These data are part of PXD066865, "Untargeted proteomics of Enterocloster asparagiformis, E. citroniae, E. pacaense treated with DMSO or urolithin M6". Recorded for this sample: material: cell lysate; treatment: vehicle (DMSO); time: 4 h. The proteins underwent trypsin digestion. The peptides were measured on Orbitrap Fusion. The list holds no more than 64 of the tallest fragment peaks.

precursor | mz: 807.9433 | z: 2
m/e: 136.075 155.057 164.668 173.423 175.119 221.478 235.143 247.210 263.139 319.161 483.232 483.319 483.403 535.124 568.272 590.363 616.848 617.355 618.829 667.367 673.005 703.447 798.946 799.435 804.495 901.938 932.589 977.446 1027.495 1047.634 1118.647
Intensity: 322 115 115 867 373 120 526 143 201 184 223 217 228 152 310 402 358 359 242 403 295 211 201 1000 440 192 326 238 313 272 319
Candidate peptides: {"(-17.03)-QAVTNADKTISSIKR": 0.99}
Molecular formula: C68H119N21O24
Theoretical neutral mass: 1613.8737 Da
Precursor mass error: -1.0 ppm
Share of listed intensity explained: 49%
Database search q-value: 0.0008
Residues whose order the peaks leave open: Q1-V3, S11-K14
Labelled peaks: 175.119 y1, 590.363 y5, 703.447 y6, 804.495 y7, 932.589 y8, 1118.647 y10, 616.848 y11^2, 667.367 y12^2, 568.272 b6, 798.946 precursor-H2O^2, 799.435 precursor-NH3^2, 617.355 y11^2+i